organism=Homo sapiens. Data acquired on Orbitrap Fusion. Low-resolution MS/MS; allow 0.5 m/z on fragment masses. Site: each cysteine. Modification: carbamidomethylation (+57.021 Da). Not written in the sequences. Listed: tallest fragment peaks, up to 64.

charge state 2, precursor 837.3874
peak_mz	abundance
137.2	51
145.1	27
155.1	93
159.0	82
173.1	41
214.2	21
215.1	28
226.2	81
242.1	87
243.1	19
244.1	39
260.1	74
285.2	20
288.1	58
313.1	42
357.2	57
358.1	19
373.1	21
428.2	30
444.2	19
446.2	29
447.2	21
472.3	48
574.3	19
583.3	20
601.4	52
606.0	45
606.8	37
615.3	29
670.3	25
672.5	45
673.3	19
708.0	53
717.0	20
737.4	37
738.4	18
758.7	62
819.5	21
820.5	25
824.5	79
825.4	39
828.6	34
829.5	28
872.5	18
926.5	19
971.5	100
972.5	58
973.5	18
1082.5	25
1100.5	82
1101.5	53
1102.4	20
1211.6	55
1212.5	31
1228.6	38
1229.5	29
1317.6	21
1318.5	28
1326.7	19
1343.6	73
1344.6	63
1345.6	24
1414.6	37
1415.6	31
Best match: SATADQEFSK(+8.01)EDMAK(+8.01), probability 0.99
Theoretical neutral mass: 1672.7585 Da
Explained intensity: 69%
Bond coverage: 13 of 14
From protein: 4'-phosphopantetheine phosphatase (PANK4, Q9NVE7)
Location: 279-293
What each peak is: y1 = 155.1; y2 = 226.2; y3 = 357.2; y4 = 472.3; y5 = 601.4; y6 = 737.4; y7 = 824.5; y8 = 971.5; y9 = 1100.5; y10 = 1228.6; y11 = 1343.6; y11++ = 672.5; y12 = 1414.6; y12++ = 708.0; y13++ = 758.7; b2 = 159.0; b3 = 260.1; b5 = 446.2; b6 = 574.3; b12 = 1317.6; y1-H2O = 137.2; y5-H2O = 583.3; y9-H2O = 1082.5; b3-H2O = 242.1; b4-H2O = 313.1; b5-H2O = 428.2; prec-H2O++ = 828.6; y3 isotope = 358.1; y6 isotope = 738.4; y7 isotope = 825.4; y8 isotope = 972.5; y9 isotope = 1101.5; y10 isotope = 1229.5; y11 isotope = 1344.6; y12 isotope = 1415.6